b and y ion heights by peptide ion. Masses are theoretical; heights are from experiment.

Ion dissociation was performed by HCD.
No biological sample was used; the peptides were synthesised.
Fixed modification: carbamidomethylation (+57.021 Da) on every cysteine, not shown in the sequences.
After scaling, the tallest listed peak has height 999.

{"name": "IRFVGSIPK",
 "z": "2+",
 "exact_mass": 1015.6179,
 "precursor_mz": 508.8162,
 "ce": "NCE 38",
 "MZ": [147.113,244.166,270.192,417.261,444.282,516.329,573.351,660.383,773.467],
 "h": [360,999,56,23,46,22,81,765,374],
 "annotation": ["y1","y2","b2","b3","y4","b4","b5","b6","b7"]}

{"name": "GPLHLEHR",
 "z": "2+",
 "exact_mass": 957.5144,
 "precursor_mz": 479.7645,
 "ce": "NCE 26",
 "MZ": [155.081,175.119,312.178,346.185,441.220,451.254,554.305,647.351,691.363,804.448],
 "h": [261,282,779,999,294,165,797,173,973,323],
 "annotation": ["b2","y1","y2","y5^2+","y3","y7^2+","y4","b6","y5","y6"]}

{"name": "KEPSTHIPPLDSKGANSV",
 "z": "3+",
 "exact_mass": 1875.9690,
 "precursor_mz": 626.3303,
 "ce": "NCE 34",
 "MZ": [118.086,205.118,258.145,319.161,340.672,397.214,445.740,447.220,494.259,494.267,542.785,543.277,575.315,662.347,680.336,777.374,793.420,810.423,880.452,890.458,987.511,987.526,1084.563],
 "h": [68,87,44,24,304,43,29,21,261,261,999,614,66,156,377,128,330,37,69,100,232,232,505],
 "annotation": ["y1","y2","b2","y3","b6^2+","b7^2+","b8^2+","y5","y10^2+","b9^2+","y11^2+","b5","y6","y7","b6","y8","b7","y16^2+","b17^2+","y9","y10","b9","y11"]}

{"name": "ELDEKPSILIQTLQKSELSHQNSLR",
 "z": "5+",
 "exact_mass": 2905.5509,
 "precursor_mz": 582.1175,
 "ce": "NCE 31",
 "MZ": [175.119,243.134,375.235,377.701,433.565,476.251,477.759,489.278,513.946,542.281,547.629,585.797,590.315,617.337,628.010,633.851,649.844,665.704,703.399,713.873,754.395,764.760,770.416,820.939,841.427,884.969,941.511,1170.586],
 "h": [177,152,44,191,61,82,143,199,122,82,447,289,803,348,999,83,301,560,140,186,180,295,312,679,145,320,107,69],
 "annotation": ["y1","b2","y3","y6^2+","y11^3+","y12^3+","y8^2+","y4","y13^3+","y9^2+","y14^3+","y10^2+","y15^3+","y5","y16^3+","b11^2+","y11^2+","y17^3+","y18^3+","y12^2+","y6","y20^3+","y13^2+","y14^2+","y7","y15^2+","y16^2+","y10"]}

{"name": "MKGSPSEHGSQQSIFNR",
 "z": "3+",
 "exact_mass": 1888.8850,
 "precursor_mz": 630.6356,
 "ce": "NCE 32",
 "MZ": [175.119,260.143,289.162,317.164,404.196,427.695,436.230,456.206,499.722,549.314,563.751,587.292,627.780,636.346,651.813,671.296,695.329,717.324,743.855,764.405,787.371,801.372,815.882,854.383,858.394,879.930,892.464,979.496,1036.517,1126.495,1173.576,1302.619,1389.651],
 "h": [92,147,56,39,33,15,156,20,13,97,22,514,14,245,37,16,55,44,722,163,140,19,999,15,13,280,87,142,401,11,135,20,23],
 "annotation": ["y1","b2","y2","b3","b4","b8^2+","y3","b9^2+","b10^2+","y4","b11^2+","y10^2+","b12^2+","y5","y11^2+","b13^2+","y12^2+","b7","y13^2+","y6","y14^2+","b15^2+","y15^2+","b8","b16^2+","y16^2+","y7","y8","y9","b11","y10","y11","y12"]}

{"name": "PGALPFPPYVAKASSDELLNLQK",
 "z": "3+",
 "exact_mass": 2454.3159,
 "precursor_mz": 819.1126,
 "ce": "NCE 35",
 "MZ": [147.113,155.081,226.119,275.171,339.203,388.255,429.258,436.255,502.298,583.324,615.382,937.007,940.493,1010.541,1059.068,1059.568,1146.600,1217.637,1416.769],
 "h": [125,315,999,64,185,76,71,61,79,61,48,323,34,31,37,110,71,64,39],
 "annotation": ["y1","b2","b3","y2","b4","y3","y7^2+","b5","y4","b6","y5","y17^2+","b9","y18^2+","y19^2+","y9","y10","y11","y13"]}

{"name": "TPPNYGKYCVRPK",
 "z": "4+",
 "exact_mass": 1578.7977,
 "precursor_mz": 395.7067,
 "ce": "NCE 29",
 "MZ": [147.113,199.108,244.166,400.267,411.718,461.240,475.766,493.591,499.335,504.276,585.808,642.830,659.366,691.356,822.429,1007.545],
 "h": [133,117,58,48,130,999,42,654,89,155,316,393,147,203,113,35],
 "annotation": ["y1","b2","y2","y3","y6^2+","y11^3+","y7^2+","y12^3+","y4","y8^2+","y9^2+","y10^2+","y5","y11^2+","y6","y8"]}

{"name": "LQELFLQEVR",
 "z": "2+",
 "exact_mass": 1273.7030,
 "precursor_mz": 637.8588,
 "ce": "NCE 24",
 "MZ": [175.119,242.150,274.187,322.690,371.193,396.224,403.230,452.766,484.277,517.287,531.289,581.317,631.345,644.373,744.429,791.441,872.488,904.525,1001.530,1033.568,1100.599,1161.626],
 "h": [80,762,79,1,418,10,111,7,150,14,229,124,85,355,44,543,18,350,17,999,16,18],
 "annotation": ["y1","b2","y2","y5^2+","b3","y6^2+","y3","y7^2+","b4","y8^2+","y4","y9^2+","b5","y5","b6","y6","b7","y7","b8","y8","b9","y9"]}